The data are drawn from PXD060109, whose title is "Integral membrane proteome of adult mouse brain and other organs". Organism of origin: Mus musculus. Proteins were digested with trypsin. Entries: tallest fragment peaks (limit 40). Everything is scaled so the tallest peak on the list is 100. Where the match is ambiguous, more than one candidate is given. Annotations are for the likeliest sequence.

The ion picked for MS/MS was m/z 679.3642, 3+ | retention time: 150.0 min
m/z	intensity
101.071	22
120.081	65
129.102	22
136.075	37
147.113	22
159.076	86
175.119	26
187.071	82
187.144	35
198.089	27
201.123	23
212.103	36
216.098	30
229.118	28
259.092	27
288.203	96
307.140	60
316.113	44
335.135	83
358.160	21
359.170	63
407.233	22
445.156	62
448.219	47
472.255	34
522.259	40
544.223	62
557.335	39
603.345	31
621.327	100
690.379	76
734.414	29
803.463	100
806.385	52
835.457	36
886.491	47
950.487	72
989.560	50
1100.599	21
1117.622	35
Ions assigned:
175.119: y1 +R
288.203: y2 +L
603.345: y5 +SID
690.379: y6 +S
803.463: y7 +L
989.560: y9 +SV
1117.622: y10 +Q
335.135: b2 +[+57.0215]-NY
448.219: b3 +L
806.385: b6 +PNF
1100.599: y10-17
307.140: a2
198.089: internal-QS-18
201.123: internal-LS
212.103: internal-PN
216.098: internal-QS
229.118: internal-ID
359.170: internal-PNF
472.255: internal-LPNF
101.071: Imm-Q
120.081: Imm-F
136.075: Imm-Y
Leading candidate: [+57.0215]-NYLPNFIQSVLSSIDLR
Estimated confidence: medium
Observed mass: 2035.071 Da